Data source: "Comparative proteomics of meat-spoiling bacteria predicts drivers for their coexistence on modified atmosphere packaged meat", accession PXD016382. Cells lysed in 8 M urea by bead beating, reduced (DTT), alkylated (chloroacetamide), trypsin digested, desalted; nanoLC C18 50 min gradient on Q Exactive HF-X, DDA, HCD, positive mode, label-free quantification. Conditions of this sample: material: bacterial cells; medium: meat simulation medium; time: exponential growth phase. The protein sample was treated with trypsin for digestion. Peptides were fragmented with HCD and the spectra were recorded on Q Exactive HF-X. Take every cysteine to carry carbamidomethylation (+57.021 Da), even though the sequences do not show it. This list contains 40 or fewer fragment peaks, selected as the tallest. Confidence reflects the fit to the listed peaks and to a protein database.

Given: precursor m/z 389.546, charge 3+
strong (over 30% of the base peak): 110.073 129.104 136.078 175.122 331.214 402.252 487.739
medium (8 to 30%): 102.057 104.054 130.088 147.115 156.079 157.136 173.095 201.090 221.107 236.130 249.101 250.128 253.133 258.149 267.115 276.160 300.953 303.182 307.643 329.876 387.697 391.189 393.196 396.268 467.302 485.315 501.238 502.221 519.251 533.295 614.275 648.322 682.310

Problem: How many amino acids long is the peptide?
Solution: It contains 10 residues.

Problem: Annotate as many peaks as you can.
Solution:
147.115	y_1 +K
276.160	y_2 +E
391.189	y_3 +D
519.251	y_4 +Q
682.310	y_5 +Y
485.315	b_5
129.104	y_1-H2O
130.088	y_1-NH3
258.149	y_2-H2O
501.238	y_4-H2O
502.221	y_4-NH3
396.268	b_4-H2O
467.302	b_5-H2O
102.057	immonium E
136.078	immonium Y

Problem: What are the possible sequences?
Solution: KALTAYQDEK - 99%
Looks chimeric with: EHIHDMAGVR, 3+, precursor 388.86. Ions: y_1 175.122, b_2 267.115, y_3 331.214, y_4 402.252, y_5 533.295, y_6 648.322